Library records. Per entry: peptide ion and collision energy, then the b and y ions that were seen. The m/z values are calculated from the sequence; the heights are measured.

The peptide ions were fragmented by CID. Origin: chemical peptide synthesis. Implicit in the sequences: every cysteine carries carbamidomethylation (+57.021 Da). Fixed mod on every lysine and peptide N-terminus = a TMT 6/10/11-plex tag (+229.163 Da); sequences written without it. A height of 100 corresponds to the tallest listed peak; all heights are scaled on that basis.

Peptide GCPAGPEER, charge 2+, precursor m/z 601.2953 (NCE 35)
Peak: 175.119 / 8 y1
Peak: 287.192 / 15 b1
Peak: 304.162 / 63 y2
Peak: 329.661 / 1 y6^2
Peak: 433.204 / 1 y3
Peak: 447.222 / 41 b2
Peak: 458.203 / 2 y8^2
Peak: 530.257 / 7 y4
Peak: 544.275 / 5 b3
Peak: 587.278 / 24 y5
Peak: 615.312 / 32 b4
Peak: 658.315 / 4 y6
Peak: 672.334 / 45 b5
Peak: 755.368 / 51 y7
Peak: 769.386 / 3 b6
Peak: 898.429 / 100 b7
Peak: 915.399 / 8 y8
Peak: 1027.472 / 38 b8

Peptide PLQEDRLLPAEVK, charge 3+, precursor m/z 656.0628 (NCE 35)
Peak: 302.697 / 1 y3^2
Peak: 376.276 / 21 y1
Peak: 386.742 / 26 y5^2
Peak: 443.284 / 4 y6^2
Peak: 475.344 / 24 y2
Peak: 484.772 / 94 b6^2
Peak: 499.826 / 1 y7^2
Peak: 541.314 / 49 b7^2
Peak: 568.366 / 3 b3
Peak: 577.877 / 3 y8^2
Peak: 597.856 / 96 b8^2
Peak: 604.387 / 23 y3
Peak: 635.390 / 30 y9^2
Peak: 646.382 / 4 b9^2
Peak: 675.424 / 17 y4
Peak: 681.901 / 13 b10^2
Peak: 699.911 / 2 y10^2
Peak: 746.422 / 22 b11^2
Peak: 772.477 / 100 y5
Peak: 795.956 / 12 b12^2
Peak: 812.435 / 3 b5
Peak: 820.483 / 1 y12^2
Peak: 885.561 / 5 y6
Peak: 968.536 / 5 b6
Peak: 998.645 / 13 y7
Peak: 1081.620 / 10 b7
Peak: 1154.746 / 2 y8
Peak: 1194.704 / 29 b8

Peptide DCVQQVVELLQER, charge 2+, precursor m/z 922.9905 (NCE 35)
Peak: 304.162 / 3 y2
Peak: 345.197 / 30 b1
Peak: 432.220 / 12 y3
Peak: 493.287 / 2 y8^2
Peak: 505.228 / 51 b2
Peak: 545.304 / 19 y4
Peak: 604.296 / 46 b3
Peak: 621.346 / 8 y10^2
Peak: 658.388 / 82 y5
Peak: 732.355 / 62 b4
Peak: 750.896 / 4 y12^2
Peak: 787.431 / 45 y6
Peak: 860.413 / 100 b5
Peak: 886.499 / 62 y7
Peak: 959.482 / 98 b6
Peak: 985.568 / 51 y8
Peak: 1058.550 / 66 b7
Peak: 1113.626 / 48 y9
Peak: 1187.593 / 93 b8
Peak: 1241.685 / 65 y10
Peak: 1300.677 / 47 b9
Peak: 1340.753 / 29 y11
Peak: 1413.761 / 26 b10
Peak: 1500.784 / 55 y12
Peak: 1541.819 / 8 b11
Peak: 1670.862 / 22 b12

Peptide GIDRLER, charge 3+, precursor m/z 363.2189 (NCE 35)
Peak: 175.119 / 19 y1
Peak: 209.126 / 2 y3^2
Peak: 287.192 / 100 b1
Peak: 304.162 / 11 y2
Peak: 336.206 / 19 b4^2
Peak: 344.690 / 3 y5^2
Peak: 392.748 / 5 b5^2
Peak: 400.276 / 13 b2
Peak: 401.233 / 5 y6^2
Peak: 417.246 / 19 y3
Peak: 457.269 / 48 b6^2
Peak: 515.303 / 44 b3
Peak: 671.404 / 2 b4

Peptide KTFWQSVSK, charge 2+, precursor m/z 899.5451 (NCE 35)
Peak: 376.276 / 50 y1
Peak: 463.308 / 81 y2
Peak: 511.315 / 3 b4^2
Peak: 562.376 / 29 y3
Peak: 575.345 / 7 b5^2
Peak: 587.428 / 74 b1
Peak: 618.861 / 21 b6^2
Peak: 649.408 / 61 y4
Peak: 668.395 / 12 b7^2
Peak: 688.476 / 32 b2
Peak: 711.911 / 10 b8^2
Peak: 777.467 / 34 y5
Peak: 835.544 / 67 b3
Peak: 963.546 / 52 y6
Peak: 1021.624 / 38 b4
Peak: 1110.615 / 45 y7
Peak: 1149.682 / 56 b5
Peak: 1211.662 / 100 y8
Peak: 1236.714 / 33 b6
Peak: 1335.782 / 44 b7
Peak: 1422.815 / 36 b8

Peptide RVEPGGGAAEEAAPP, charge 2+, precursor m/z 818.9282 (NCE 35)
Peak: 577.312 / 3 b10^2
Peak: 614.382 / 6 b3
Peak: 641.833 / 11 b11^2
Peak: 677.352 / 27 b12^2
Peak: 712.870 / 100 b13^2
Peak: 755.357 / 2 y8
Peak: 761.397 / 20 b14^2
Peak: 768.457 / 1 b5
Peak: 1023.474 / 4 y12
Peak: 1024.574 / 3 b9
Peak: 1153.616 / 2 b10
Peak: 1282.659 / 1 b11
Peak: 1353.696 / 4 b12
Peak: 1424.733 / 49 b13

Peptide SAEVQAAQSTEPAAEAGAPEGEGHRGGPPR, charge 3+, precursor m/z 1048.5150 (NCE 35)
Peak: 317.202 / 4 b1
Peak: 369.224 / 5 y3
Peak: 388.239 / 4 b2
Peak: 417.228 / 24 y8^2
Peak: 426.246 / 4 y4
Peak: 481.749 / 1 y9^2
Peak: 483.267 / 10 y5
Peak: 510.260 / 44 y10^2
Peak: 517.282 / 34 b3
Peak: 574.781 / 2 y11^2
Peak: 616.350 / 20 b4
Peak: 623.308 / 8 y12^2
Peak: 639.369 / 2 y6
Peak: 687.337 / 15 y14^2
Peak: 722.856 / 20 y15^2
Peak: 744.409 / 18 b5
Peak: 787.377 / 9 y16^2
Peak: 815.446 / 23 b6
Peak: 822.896 / 14 y17^2
Peak: 833.449 / 5 y8
Peak: 858.414 / 2 y18^2
Peak: 886.483 / 14 b7
Peak: 906.940 / 100 y19^2
Peak: 962.492 / 11 y9
Peak: 971.462 / 2 y20^2
Peak: 1014.542 / 15 b8
Peak: 1019.513 / 15 y10
Peak: 1021.986 / 11 y21^2
Peak: 1065.502 / 4 y22^2
Peak: 1101.574 / 15 b9
Peak: 1202.621 / 10 b10
Peak: 1245.608 / 8 y12
Peak: 1253.088 / 3 b24^2
Peak: 1264.597 / 7 y26^2
Peak: 1314.131 / 17 y27^2
Peak: 1331.664 / 48 b11
Peak: 1378.653 / 8 y28^2
Peak: 1388.160 / 18 b27^2
Peak: 1428.717 / 7 b12
Peak: 1444.704 / 2 y15
Peak: 1485.213 / 10 b29^2
Peak: 1499.754 / 3 b13
Peak: 1570.791 / 2 b14
Peak: 1699.834 / 11 b15
Peak: 1770.871 / 6 b16
Peak: 1812.874 / 1 y19
Peak: 1827.892 / 3 b17
Peak: 1898.929 / 8 b18
Peak: 1941.916 / 5 y20

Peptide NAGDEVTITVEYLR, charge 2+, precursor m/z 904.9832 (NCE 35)
Peak: 288.203 / 1 y2
Peak: 344.213 / 19 b1
Peak: 415.250 / 13 b2
Peak: 451.266 / 21 y3
Peak: 472.272 / 13 b3
Peak: 497.782 / 4 y8^2
Peak: 547.316 / 24 y9^2
Peak: 580.309 / 7 y4
Peak: 587.299 / 100 b4
Peak: 611.838 / 1 y10^2
Peak: 679.377 / 8 y5
Peak: 716.341 / 46 b5
Peak: 733.380 / 18 y13^2
Peak: 780.425 / 24 y6
Peak: 815.410 / 39 b6
Peak: 893.509 / 9 y7
Peak: 916.457 / 20 b7
Peak: 994.557 / 34 y8
Peak: 1029.541 / 22 b8
Peak: 1093.625 / 54 y9
Peak: 1130.589 / 11 b9
Peak: 1222.668 / 98 y10
Peak: 1229.657 / 5 b10
Peak: 1337.695 / 6 y11
Peak: 1358.700 / 27 b11
Peak: 1394.716 / 25 y12
Peak: 1465.753 / 26 y13
Peak: 1521.763 / 6 b12
Peak: 1634.848 / 13 b13

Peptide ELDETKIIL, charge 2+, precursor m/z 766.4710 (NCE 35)
Peak: 358.270 / 1 y3
Peak: 359.213 / 8 b1
Peak: 472.297 / 11 b2
Peak: 473.313 / 2 y6^2
Peak: 530.826 / 1 y7^2
Peak: 587.324 / 70 b3
Peak: 644.382 / 80 b7^2
Peak: 700.924 / 100 b8^2
Peak: 715.528 / 4 y4
Peak: 716.366 / 10 b4
Peak: 816.576 / 9 y5
Peak: 817.414 / 5 b5
Peak: 945.618 / 24 y6
Peak: 1060.645 / 6 y7
Peak: 1173.729 / 8 y8
Peak: 1174.672 / 5 b6